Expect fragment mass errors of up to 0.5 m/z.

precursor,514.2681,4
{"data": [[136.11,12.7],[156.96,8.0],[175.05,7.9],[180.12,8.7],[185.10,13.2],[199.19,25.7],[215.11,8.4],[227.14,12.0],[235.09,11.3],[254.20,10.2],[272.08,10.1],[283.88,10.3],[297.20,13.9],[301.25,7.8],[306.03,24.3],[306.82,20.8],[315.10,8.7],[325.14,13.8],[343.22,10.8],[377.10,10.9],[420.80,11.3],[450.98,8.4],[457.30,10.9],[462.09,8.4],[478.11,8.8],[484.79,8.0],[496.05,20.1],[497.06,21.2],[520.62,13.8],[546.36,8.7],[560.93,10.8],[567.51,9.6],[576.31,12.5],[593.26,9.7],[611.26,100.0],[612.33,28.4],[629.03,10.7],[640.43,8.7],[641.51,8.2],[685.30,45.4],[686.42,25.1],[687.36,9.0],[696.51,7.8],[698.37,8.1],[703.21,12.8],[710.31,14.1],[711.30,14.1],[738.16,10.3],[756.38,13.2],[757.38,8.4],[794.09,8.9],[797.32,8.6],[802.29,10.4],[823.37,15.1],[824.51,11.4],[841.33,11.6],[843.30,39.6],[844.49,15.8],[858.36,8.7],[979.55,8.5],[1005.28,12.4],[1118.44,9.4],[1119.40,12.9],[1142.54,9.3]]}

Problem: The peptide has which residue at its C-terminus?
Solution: R, arginine.

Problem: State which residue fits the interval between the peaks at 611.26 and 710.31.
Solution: Observed difference: 99.05. Matching residue: valine (V). Residue mass: 99.07.

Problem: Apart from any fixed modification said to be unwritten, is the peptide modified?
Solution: Yes, it bears oxidation on M3.

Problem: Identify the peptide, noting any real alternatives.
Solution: LLM[Oxidation]SDAQHYGVIVPHTTR
Estimated probability: 0.99
Also possible: nothing close

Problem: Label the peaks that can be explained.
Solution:
- imm Y, 136.11
- y1-H2O, 156.96
- y1, 175.05
- a2, 199.19
- b2, 227.14
- y3, 377.10
- b5, 576.31
- y5-H2O, 593.26
- y5, 611.26
- y5 isotope, 612.33
- y11^2+, 640.43
- y6, 710.31
- y14^2+, 797.32
- y7, 823.37
- y15^2+, 841.33
- y9, 979.55
- y10, 1142.54

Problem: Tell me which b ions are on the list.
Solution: b2 and b5.